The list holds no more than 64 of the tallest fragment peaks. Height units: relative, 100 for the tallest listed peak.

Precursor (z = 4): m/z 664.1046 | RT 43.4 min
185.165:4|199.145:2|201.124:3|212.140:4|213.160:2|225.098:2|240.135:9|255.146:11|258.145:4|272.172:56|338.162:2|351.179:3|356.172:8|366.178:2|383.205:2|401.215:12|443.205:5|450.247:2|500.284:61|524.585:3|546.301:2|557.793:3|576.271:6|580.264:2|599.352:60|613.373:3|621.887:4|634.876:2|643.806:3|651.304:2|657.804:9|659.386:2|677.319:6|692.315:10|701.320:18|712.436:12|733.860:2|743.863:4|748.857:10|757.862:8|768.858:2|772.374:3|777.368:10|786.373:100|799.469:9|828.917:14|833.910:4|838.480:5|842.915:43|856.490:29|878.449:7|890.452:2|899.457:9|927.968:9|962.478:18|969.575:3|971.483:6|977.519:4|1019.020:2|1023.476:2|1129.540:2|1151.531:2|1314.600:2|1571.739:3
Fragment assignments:
* 786.373 = b14++
* 500.284 = y4
* 599.352 = y5
* 272.172 = y2
* 842.915 = b15++
* 856.490 = y8
* 701.320 = b12++
* 962.478 = b18-H2O++
* 712.436 = y6
* 401.215 = y3
* 255.146 = y2-NH3
* 748.857 = b13-H2O++
* 777.368 = b14-H2O++
* 692.315 = b12-H2O++
* 899.457 = b16++
* 657.804 = b11++
* 240.135 = internal SLG-H2O
* 927.968 = b17++
* 799.469 = y7
* 757.862 = b13++
* 356.172 = b3
* 576.271 = b10++
* 971.483 = b18++
* 838.480 = y8-H2O
* 443.205 = b4
* 258.145 = internal SLG
* 833.910 = b15-H2O++
* 185.165 = internal LV-CO
* 969.575 = y9
* 524.585 = b14+++
* 201.124 = internal SL
* 1571.739 = b14
* 651.304 = b6
* 580.264 = b5
* 1023.476 = b9
* 338.162 = b3-H2O
* 1314.600 = b11
* 1019.020 = b19-H2O++
* 213.160 = internal LV
* 225.098 = internal HS
* 199.145 = internal VV
* 383.205 = y3-H2O
* 1151.531 = b10
Rank 1: AFHSHATRDQYSLGLLGSLVVEPR [0.99]
Modified residues: none | Molecular formula: C118H185N35O35 | Theoretical neutral mass: 2652.3772 Da | Mass error: +4.5 ppm | Backbone bonds with an ion: 18 of 23 | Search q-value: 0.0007 | Source protein: Plastocyanin-like domain-containing protein (NITINOP_0723, A0A0S4KVS0) | Residues: 253-276 | Taxon: Candidatus Nitrospira | Observed mass: 2652.389 Da | Residues the ladder does not order: A1-H3, T7-D9, P23-R24

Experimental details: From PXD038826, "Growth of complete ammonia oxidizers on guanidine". This one is from Candidatus Nitrospira inopinata. enzyme=trypsin. Run on Q Exactive HF, fragmented with HCD.